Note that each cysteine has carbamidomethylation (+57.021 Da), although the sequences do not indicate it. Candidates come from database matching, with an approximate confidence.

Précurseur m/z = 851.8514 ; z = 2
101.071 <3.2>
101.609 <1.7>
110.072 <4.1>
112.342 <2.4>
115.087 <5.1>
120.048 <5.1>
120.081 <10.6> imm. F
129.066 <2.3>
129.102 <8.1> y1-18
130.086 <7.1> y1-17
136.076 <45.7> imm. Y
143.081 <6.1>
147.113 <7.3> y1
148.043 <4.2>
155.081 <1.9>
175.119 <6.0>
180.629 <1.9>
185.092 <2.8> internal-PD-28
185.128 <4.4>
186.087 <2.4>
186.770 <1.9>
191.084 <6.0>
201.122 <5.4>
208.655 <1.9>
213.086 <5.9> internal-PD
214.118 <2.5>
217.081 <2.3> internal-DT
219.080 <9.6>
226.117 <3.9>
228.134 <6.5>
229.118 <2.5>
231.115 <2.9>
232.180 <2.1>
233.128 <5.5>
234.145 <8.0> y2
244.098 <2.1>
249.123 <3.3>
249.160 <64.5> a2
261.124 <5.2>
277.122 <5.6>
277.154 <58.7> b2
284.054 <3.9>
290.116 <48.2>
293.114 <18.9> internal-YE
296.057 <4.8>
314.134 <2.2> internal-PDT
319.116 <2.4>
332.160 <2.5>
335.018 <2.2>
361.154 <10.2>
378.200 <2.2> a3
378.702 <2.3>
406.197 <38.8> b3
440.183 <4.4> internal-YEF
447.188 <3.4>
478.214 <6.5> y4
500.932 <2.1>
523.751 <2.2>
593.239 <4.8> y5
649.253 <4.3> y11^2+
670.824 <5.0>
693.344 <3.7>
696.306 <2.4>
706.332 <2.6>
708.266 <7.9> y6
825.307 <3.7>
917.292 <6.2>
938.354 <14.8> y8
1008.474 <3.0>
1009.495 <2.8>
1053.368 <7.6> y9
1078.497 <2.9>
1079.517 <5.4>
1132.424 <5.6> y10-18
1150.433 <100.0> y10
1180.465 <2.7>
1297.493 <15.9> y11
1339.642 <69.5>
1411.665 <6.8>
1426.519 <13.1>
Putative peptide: IYEFPDTEDDEDSK (prob. 99%)
Elemental formula: C73H103N15O32; Calculated monoisotopic mass: 1701.6894 Da; Mass error: -0.7 ppm; Bond coverage: 10 of 13; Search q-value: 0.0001; Species: Danio rerio; Observed mass: 1701.688 Da

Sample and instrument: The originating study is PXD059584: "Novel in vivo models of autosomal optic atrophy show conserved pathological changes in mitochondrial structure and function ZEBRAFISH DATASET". The sample is from Danio rerio. Conditions of this sample: material: larval heads. Peptides were generated by digestion with trypsin. MS used: Q Exactive. Processing: isotope clusters collapsed and converted to charge 1; other peaks left as measured.